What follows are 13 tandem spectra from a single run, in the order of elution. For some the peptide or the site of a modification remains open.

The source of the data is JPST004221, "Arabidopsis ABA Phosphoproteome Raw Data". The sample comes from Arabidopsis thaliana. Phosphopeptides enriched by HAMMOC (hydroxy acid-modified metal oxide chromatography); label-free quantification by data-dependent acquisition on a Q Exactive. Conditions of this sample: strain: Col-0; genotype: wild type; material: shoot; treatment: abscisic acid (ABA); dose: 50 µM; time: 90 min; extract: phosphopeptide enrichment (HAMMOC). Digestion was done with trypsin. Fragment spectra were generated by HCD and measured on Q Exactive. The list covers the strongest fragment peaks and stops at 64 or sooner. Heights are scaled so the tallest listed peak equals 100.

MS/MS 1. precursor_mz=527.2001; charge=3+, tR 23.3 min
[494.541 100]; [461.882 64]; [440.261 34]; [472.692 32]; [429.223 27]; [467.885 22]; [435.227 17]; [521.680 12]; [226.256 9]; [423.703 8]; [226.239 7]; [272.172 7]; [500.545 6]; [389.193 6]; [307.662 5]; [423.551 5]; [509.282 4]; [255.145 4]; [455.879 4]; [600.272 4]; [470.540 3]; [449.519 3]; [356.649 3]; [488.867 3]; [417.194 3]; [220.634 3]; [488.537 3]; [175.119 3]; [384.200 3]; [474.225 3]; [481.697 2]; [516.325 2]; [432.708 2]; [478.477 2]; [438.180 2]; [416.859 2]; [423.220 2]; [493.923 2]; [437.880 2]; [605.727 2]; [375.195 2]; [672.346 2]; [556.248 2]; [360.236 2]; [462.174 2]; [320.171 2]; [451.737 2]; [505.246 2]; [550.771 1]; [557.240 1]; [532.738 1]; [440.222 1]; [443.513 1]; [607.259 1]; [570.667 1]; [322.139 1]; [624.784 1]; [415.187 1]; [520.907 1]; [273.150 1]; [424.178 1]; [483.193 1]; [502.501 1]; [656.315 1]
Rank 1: YRS[+79.9663]RS[+79.9663]YS[+79.9663]PAPR 0.98
Fragment annotation:
175.119 → y1
272.172 → y2
440.261 → y4
220.634 → y4^2
607.259 → y5
320.171 → b2
322.139 → b4^2
570.667 → b7^2
255.145 → y2-17
509.282 → y5-98
672.346 → y6-98
389.193 → b3-98
273.150 → b4-98^2
356.649 → b5-98^2
438.180 → b6-98^2
521.680 → b7-98^2
605.727 → b9-98^2
494.541 → parent-98^3

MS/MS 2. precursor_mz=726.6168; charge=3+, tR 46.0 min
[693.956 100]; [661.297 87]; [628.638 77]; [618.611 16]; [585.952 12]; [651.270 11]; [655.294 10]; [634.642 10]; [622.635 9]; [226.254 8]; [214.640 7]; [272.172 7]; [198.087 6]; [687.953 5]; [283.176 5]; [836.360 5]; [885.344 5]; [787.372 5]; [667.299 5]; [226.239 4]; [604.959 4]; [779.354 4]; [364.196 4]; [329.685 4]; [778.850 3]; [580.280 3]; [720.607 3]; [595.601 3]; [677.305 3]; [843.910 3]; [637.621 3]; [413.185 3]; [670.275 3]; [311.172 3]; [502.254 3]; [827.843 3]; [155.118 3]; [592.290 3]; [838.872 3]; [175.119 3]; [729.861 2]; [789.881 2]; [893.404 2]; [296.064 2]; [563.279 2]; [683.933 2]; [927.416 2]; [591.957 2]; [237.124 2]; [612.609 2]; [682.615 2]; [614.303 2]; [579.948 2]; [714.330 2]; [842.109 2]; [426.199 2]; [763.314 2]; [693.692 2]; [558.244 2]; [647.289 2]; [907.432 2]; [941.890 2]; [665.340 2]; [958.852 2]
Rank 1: AGS[+79.9663]IDETRS[+79.9663]FES[+79.9663]TERPR 0.65 / AGS[+79.9663]IDET[+79.9663]RSFES[+79.9663]TERPR 0.30
The doubt is over which residue is modified.
Fragment annotation under the best match:
175.119 → y1
272.172 → y2
214.640 → y3^2
329.685 → y5^2
413.185 → y6^2
763.314 → y11^2
827.843 → y12^2
885.344 → y13^2
941.890 → y14^2
683.933 → y15^3
296.064 → b3
364.196 → y6-98^2
502.254 → y8-98^2
714.330 → y11-98^2
778.850 → y12-98^2
836.360 → y13-98^2
198.087 → b3-98
311.172 → b4-98
426.199 → b5-98
693.956 → parent-98^3
720.607 → parent-18^3
779.354 → y12-98^2 13C

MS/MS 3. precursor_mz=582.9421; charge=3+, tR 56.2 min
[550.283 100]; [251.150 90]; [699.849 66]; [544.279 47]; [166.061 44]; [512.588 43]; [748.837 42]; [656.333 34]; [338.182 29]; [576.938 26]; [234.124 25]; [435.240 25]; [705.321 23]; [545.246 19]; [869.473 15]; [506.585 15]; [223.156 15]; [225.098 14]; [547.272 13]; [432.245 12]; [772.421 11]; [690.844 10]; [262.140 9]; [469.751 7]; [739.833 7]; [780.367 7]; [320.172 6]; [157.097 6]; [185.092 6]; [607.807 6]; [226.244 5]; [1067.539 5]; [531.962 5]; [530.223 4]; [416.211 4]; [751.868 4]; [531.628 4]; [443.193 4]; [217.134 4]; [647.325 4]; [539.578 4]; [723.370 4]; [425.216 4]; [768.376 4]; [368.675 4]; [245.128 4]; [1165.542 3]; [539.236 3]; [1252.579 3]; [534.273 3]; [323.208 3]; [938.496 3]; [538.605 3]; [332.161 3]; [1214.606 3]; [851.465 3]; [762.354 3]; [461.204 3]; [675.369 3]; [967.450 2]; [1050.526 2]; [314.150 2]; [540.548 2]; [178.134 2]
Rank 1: IHSPFES[+79.9663]PPKN[+0.9840]GLDK 0.30
Fragment annotation:
262.140 → y2
432.245 → y4
547.272 → y5
675.369 → y6
772.421 → y7
869.473 → y8
705.321 → y12^2
748.837 → y13^2
545.246 → y14^3
251.150 → b2
338.182 → b3
435.240 → b4
851.465 → y8-18
938.496 → y9-98
469.751 → y9-98^2
1067.539 → y10-98
534.273 → y10-98^2
1214.606 → y11-98
607.807 → y11-98^2
656.333 → y12-98^2
699.849 → y13-98^2
739.833 → y13-18^2
768.376 → y14-98^2
320.172 → b3-18
780.367 → b7-98
751.868 → b14-98^2
223.156 → a2
550.283 → parent-98^3
576.938 → parent-18^3
157.097 → SP-28 internal
185.092 → SP internal
217.134 → PF-28 internal
225.098 → HS internal
245.128 → PF internal
314.150 → SPF-18 internal
323.208 → PPK internal
332.161 → SPF internal
461.204 → SPFE internal

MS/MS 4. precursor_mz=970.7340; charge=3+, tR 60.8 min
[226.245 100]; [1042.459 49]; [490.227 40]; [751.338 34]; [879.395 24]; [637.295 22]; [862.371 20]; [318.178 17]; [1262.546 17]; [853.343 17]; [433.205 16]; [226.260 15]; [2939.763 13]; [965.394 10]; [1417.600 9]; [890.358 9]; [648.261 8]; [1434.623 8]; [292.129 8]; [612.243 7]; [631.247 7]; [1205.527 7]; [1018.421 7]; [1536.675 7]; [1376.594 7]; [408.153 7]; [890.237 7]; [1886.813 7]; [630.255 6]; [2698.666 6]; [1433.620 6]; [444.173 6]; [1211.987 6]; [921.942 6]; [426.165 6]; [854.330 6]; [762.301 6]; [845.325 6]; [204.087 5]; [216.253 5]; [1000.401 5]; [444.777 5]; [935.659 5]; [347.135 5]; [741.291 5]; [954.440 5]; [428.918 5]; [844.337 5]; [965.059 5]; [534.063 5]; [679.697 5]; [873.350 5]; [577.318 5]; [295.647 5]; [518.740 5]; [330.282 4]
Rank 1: EGSTSWNQQSENEGNGYYQNFGN[+0.9840]GNK 0.98
From protein: Probable ADP-ribosylation factor GTPase-activating protein AGD6 (AGD6, Q9M354)
Fragment annotation:
318.178 → y3
433.205 → y4
490.227 → y5
637.295 → y6
751.338 → y7
879.395 → y8
1042.459 → y9
1205.527 → y10
1262.546 → y11
1376.594 → y12
1433.620 → y13
648.261 → b6
762.301 → b7
890.358 → b8
1018.421 → b9
862.371 → y8-17
444.173 → b5-18
630.255 → b6-18
965.059 → parent-17^3
292.129 → YQ internal
965.394 → parent-17^3 13C
1434.623 → y13 13C

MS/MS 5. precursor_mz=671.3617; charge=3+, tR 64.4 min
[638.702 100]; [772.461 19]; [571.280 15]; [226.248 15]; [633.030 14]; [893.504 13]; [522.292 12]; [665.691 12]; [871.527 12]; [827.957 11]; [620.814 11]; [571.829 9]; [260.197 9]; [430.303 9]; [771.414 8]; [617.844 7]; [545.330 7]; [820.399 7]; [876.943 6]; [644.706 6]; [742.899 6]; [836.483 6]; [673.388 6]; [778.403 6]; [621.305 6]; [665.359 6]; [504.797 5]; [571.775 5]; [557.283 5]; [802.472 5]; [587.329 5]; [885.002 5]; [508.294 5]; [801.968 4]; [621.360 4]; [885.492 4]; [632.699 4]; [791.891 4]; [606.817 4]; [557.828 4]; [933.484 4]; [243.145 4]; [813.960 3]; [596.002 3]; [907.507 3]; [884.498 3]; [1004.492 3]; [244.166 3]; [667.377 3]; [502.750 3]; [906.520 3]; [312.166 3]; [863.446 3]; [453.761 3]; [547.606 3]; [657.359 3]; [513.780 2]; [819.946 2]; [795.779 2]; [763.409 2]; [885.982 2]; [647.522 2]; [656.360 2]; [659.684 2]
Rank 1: KNS[+79.9663]LRVPEHVVQN[+0.9840]GIIK 0.90
Fragment annotation:
260.197 → y2
430.303 → y4
545.330 → y5
673.388 → y6
772.461 → y7
871.527 → y8
504.797 → y9^2
617.844 → y11^2
667.377 → y12^2
801.968 → y14^2
243.145 → b2
778.403 → b6
1004.492 → b8
502.750 → b8^2
571.280 → b9^2
620.814 → b10^2
791.891 → b13^2
820.399 → b14^2
876.943 → b15^2
933.484 → b16^2
656.360 → y6-17
836.483 → y15-98^2
893.504 → y16-98^2
312.166 → b3-98
906.520 → b8-98
453.761 → b8-98^2
522.292 → b9-98^2
571.829 → b10-98^2
621.360 → b11-98^2
742.899 → b13-98^2
771.414 → b14-98^2
827.957 → b15-98^2
884.498 → b16-98^2
638.702 → parent-98^3
665.359 → parent-18^3
665.691 → parent-17^3
802.472 → y14^2 13C
885.002 → b16-98^2 13C

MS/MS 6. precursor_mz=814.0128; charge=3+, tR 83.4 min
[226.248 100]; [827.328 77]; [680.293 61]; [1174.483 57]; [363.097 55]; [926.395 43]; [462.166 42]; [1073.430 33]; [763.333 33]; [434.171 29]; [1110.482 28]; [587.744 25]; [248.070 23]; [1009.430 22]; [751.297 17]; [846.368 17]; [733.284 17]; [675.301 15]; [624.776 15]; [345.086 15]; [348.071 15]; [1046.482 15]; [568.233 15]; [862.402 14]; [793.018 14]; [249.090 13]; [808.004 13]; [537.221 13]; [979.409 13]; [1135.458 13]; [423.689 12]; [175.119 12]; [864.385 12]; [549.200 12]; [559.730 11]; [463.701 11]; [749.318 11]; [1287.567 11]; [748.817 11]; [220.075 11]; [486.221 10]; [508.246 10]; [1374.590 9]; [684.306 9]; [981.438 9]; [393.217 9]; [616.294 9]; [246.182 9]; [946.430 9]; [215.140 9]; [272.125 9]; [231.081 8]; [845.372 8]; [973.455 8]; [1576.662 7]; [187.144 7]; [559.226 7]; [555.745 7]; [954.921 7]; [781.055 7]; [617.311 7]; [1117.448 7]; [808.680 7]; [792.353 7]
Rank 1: C[+57.0215]SDVSTTIDSSLTMVM[+31.9898]GDDM[+15.9949]VK 0.30 / C[+57.0215]SDVSTTIDSSLTM[+15.9949]VM[+31.9898]GDDMVK 0.30 / C[+57.0215]SDVSTTIDSSLTM[+15.9949]VMGDDM[+31.9898]VK 0.30
The doubt is over which residue is modified.
Fragment annotation under the best match:
246.182 → y2
393.217 → y3
508.246 → y4
680.293 → y6
1073.430 → y9
537.221 → y9^2
1174.483 → y10
587.744 → y10^2
1287.567 → y11
1374.590 → y12
1576.662 → y14
845.372 → y15^2
946.430 → y17^2
248.070 → b2
363.097 → b3
462.166 → b4
549.200 → b5
751.297 → b7
864.385 → b8
979.409 → b9
616.294 → y6-64
1009.430 → y9-64
1110.482 → y10-64
555.745 → y10-64^2
981.438 → y18-17^2
345.086 → b3-18
733.284 → b7-18
846.368 → b8-18
1135.458 → b11-18
220.075 → a2
434.171 → a4
808.004 → parent-18^3
187.144 → TI-28 internal
215.140 → TI internal

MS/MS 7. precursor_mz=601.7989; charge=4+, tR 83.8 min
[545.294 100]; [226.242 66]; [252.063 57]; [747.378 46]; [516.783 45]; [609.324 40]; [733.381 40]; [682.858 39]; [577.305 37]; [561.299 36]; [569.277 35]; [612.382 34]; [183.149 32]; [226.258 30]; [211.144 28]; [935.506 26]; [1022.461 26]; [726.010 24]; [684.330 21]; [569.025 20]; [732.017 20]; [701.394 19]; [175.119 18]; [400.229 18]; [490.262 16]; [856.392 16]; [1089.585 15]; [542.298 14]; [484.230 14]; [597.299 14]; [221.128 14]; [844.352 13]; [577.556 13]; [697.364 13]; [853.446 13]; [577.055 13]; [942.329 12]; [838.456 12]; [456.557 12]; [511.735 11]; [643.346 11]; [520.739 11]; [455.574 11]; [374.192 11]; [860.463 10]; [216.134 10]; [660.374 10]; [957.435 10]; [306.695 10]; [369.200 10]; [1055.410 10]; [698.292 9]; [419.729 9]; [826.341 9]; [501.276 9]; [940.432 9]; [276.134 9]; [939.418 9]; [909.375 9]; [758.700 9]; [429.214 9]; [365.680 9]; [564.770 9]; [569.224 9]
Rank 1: SKS[+79.9663]MAIPIKPDSVIDSGLDHGR at M+1 0.60 / S[+79.9663]KSMAIPIKPDSVIDSGLDHGR at M+1 0.15
The doubt is over which residue is modified.
Fragment annotation under the best match:
175.119 → y1
369.200 → y3
484.230 → y4
856.392 → y8
684.330 → y13^2
456.557 → y13^3
853.446 → y16^2
216.134 → b2
698.292 → b6
697.364 → b7-98
577.055 → parent-98^4
577.305 → parent-98^4 13C
577.556 → parent-98^4 13C2

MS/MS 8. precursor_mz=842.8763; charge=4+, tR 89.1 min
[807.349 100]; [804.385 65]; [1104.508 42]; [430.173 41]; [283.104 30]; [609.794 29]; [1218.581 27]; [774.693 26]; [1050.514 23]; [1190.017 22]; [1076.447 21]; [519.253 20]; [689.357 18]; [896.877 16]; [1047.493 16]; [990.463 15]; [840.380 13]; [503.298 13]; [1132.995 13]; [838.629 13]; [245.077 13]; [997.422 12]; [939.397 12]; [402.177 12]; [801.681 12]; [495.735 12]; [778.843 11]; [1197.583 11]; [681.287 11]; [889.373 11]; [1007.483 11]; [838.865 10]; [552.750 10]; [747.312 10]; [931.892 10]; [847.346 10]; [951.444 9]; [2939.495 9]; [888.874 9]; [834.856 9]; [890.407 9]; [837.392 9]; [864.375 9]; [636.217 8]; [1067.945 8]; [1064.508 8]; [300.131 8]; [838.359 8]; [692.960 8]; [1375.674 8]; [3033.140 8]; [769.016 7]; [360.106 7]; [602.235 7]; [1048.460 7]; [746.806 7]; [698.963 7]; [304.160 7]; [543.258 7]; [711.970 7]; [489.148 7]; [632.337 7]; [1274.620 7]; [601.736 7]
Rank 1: HRS[+79.9663]PSPM[+15.9949]ASSNLMSNVSNTGLGGWN[+0.9840]GLSQER 0.90
From protein: KH domain-containing protein At2g38610 (At2g38610, Q9ZVI3)
Fragment annotation:
304.160 → y2
519.253 → y4
632.337 → y5
689.357 → y6
804.385 → y7
990.463 → y8
495.735 → y8^2
1047.493 → y9
1104.508 → y10
1274.620 → y12
1375.674 → y13
681.287 → b12^2
746.806 → b13^2
847.346 → b15^2
896.877 → b16^2
997.422 → b18^2
698.963 → b19^3
1076.447 → b20^2
1132.995 → b21^2
1190.017 → b23^2
931.892 → b17-17^2
1067.945 → b20-17^2
747.312 → b13^2 13C

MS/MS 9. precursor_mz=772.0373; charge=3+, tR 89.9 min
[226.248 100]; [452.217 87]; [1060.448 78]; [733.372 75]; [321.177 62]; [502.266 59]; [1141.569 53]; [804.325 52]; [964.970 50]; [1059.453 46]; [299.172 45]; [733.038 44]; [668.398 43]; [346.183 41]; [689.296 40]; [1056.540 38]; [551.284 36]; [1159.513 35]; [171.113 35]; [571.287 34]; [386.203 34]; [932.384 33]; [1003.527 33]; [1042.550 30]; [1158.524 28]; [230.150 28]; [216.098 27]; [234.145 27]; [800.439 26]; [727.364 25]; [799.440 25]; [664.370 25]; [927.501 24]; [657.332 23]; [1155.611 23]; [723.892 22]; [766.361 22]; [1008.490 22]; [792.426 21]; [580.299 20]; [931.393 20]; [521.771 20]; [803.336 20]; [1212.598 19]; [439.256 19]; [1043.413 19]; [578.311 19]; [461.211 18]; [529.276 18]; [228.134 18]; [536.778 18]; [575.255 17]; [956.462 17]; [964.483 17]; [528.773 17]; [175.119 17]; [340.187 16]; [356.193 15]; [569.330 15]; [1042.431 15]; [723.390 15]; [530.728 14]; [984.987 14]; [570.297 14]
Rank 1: KTPLEVMQESS[+79.9663]PNQLVMSSK at M+1 0.95 / KTPLEVMQES[+79.9663]SPNQLVMSSK at M+1 0.05
The doubt is over which residue is modified.
Fragment annotation under the best match:
234.145 → y2
321.177 → y3
452.217 → y4
551.284 → y5
664.370 → y6
792.426 → y7
1003.527 → y9
502.266 → y9^2
230.150 → b2
569.330 → b5
668.398 → b6
799.440 → b7
927.501 → b8
1056.540 → b9
528.773 → b9^2
536.778 → y10-98^2
580.299 → y11-98^2
1212.598 → b11-98
340.187 → PLE internal
356.193 → NQL internal
439.256 → PLEV internal
570.297 → PLEVM internal
529.276 → b9^2 13C
800.439 → b7 13C

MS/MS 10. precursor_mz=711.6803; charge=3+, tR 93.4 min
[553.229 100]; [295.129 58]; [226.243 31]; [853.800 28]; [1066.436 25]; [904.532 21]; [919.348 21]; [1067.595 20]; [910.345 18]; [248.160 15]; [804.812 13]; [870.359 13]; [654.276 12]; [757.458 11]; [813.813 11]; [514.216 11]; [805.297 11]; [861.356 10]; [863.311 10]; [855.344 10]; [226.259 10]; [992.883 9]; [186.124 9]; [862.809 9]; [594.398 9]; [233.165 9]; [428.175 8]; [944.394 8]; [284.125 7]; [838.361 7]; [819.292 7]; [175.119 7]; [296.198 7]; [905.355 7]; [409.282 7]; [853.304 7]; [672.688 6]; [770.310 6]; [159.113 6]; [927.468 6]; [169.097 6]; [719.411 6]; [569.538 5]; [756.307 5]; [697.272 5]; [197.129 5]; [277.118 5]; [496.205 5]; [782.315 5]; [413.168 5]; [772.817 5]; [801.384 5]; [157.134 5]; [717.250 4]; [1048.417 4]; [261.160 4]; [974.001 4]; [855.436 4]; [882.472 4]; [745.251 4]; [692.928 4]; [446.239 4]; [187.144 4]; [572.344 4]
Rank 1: GKPVVLYFYPADETPGC[+47.9847]TK 0.35
Fragment annotation:
248.160 → y2
553.229 → y5
277.118 → y5^2
654.276 → y6
1066.436 → y10
186.124 → b2
594.398 → b6
757.458 → b7
904.532 → b8
1067.595 → b9
1048.417 → y10-18
169.097 → b2-17
284.125 → PAD internal
296.198 → PVV internal
409.282 → PVVL internal
413.168 → PADE internal
514.216 → PADET internal
572.344 → PVVLY internal
719.411 → PVVLYF internal

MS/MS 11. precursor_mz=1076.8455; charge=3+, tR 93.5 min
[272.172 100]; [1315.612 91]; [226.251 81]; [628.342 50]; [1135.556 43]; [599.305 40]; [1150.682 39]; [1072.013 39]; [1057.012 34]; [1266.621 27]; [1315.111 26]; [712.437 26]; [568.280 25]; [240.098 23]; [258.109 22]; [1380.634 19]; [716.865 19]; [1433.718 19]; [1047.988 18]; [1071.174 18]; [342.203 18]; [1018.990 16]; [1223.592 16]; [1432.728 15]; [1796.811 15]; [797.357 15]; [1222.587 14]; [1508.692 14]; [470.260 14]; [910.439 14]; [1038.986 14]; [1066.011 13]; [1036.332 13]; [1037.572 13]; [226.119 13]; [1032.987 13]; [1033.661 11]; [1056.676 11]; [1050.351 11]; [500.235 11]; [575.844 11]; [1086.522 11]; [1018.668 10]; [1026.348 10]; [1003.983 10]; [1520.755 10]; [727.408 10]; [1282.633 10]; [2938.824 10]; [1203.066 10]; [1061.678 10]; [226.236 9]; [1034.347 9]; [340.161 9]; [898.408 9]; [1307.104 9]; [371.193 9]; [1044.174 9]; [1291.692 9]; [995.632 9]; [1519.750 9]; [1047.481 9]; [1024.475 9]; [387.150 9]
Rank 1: VLEQEPEM[+15.9949]LPC[+57.0215]HASASPLSPQLSSLGT[+79.9663]PR at M+1 0.40 / VLEQEPEM[+15.9949]LPC[+57.0215]HASASPLSPQLSS[+79.9663]LGTPR at M+1 0.30 / VLEQEPEM[+15.9949]LPC[+57.0215]HASASPLSPQLS[+79.9663]SLGTPR at M+1 0.15
The doubt is over which residue is modified.
Fragment annotation under the best match:
272.172 → y2
797.357 → y7
910.439 → y8
1135.556 → y10
568.280 → y10^2
1222.587 → y11
1432.728 → y13
716.865 → y13^2
1519.750 → y14
1072.013 → y20^2
1315.111 → y24^2
342.203 → b3
470.260 → b4
599.305 → b5
898.408 → b16^2
1037.572 → y10-98
1086.522 → b20-18^2
371.193 → LEQ internal
387.150 → EQE internal
500.235 → LEQE internal
1223.592 → y11 13C
1315.612 → y24^2 13C
1520.755 → y14 13C

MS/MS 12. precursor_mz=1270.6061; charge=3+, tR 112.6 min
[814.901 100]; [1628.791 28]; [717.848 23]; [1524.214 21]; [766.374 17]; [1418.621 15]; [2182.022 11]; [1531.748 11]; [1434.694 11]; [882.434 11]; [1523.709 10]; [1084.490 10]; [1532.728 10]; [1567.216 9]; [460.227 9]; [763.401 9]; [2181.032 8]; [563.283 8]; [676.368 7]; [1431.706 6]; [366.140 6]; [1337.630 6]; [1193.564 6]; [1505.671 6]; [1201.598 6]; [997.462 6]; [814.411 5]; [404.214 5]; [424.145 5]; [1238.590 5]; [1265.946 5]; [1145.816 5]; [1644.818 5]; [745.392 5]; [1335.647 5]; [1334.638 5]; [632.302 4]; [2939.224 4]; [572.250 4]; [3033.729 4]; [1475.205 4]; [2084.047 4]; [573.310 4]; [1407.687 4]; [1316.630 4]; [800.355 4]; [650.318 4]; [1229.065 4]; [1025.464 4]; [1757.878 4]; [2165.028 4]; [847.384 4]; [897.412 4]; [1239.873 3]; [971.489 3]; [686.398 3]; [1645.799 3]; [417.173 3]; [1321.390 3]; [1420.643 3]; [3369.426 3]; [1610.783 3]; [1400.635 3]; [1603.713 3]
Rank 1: FSSQLIS[+79.9663]PPSPLPLDYTQEPPPPGVSN[+0.9840]GASLEYSR at M+1 0.90
Fragment annotation:
882.434 → y8
997.462 → y9
1084.490 → y10
1337.630 → y13
1434.694 → y14
717.848 → y14^2
1531.748 → y15
766.374 → y15^2
1628.791 → y16
814.901 → y16^2
1567.216 → y29^2
563.283 → b5
676.368 → b6
1334.638 → b12
1431.706 → b13
2181.032 → b19
650.318 → y5-17
1610.783 → y16-18
1475.205 → y28-17^2
745.392 → b7-98
1316.630 → b12-18
1335.647 → b12 13C
2182.022 → b19 13C

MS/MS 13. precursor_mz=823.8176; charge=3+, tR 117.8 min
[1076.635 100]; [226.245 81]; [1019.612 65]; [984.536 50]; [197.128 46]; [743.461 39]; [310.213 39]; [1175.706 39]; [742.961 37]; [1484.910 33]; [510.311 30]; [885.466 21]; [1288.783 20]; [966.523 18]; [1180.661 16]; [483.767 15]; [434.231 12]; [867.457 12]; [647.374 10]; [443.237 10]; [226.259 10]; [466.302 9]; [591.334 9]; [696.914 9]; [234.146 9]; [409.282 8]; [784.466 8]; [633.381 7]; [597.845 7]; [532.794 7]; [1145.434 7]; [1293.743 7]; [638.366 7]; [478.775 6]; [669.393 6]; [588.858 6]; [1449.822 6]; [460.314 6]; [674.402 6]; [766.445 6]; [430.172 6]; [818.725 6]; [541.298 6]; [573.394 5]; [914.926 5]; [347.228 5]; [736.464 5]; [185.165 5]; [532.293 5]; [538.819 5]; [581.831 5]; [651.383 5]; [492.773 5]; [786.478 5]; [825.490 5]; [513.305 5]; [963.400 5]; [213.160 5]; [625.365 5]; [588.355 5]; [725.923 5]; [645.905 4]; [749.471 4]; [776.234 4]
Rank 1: EAKALGVDTVPVLVGPVSYLLLSK at M+1 0.99
Fragment annotation:
234.146 → y2
347.228 → y3
460.314 → y4
573.394 → y5
736.464 → y6
1019.612 → y9
510.311 → y9^2
1076.635 → y10
538.819 → y10^2
1175.706 → y11
588.355 → y11^2
1288.783 → y12
1484.910 → y14
742.961 → y14^2
513.305 → b5
669.393 → b7
885.466 → b9
443.237 → b9^2
984.536 → b10
492.773 → b10^2
541.298 → b11^2
1180.661 → b12
1293.743 → b13
647.374 → b13^2
696.914 → b14^2
1449.822 → b15
651.383 → b7-18
867.457 → b9-18
434.231 → b9-18^2
966.523 → b10-18
483.767 → b10-18^2
532.293 → b11-18^2
581.831 → b12-18^2
638.366 → b13-18^2
185.165 → VL-28 internal
197.128 → VP internal
213.160 → VL internal
310.213 → PVL internal
409.282 → VPVL internal
466.302 → PVLVG internal
532.794 → b11-18^2 13C
588.858 → y11^2 13C
743.461 → y14^2 13C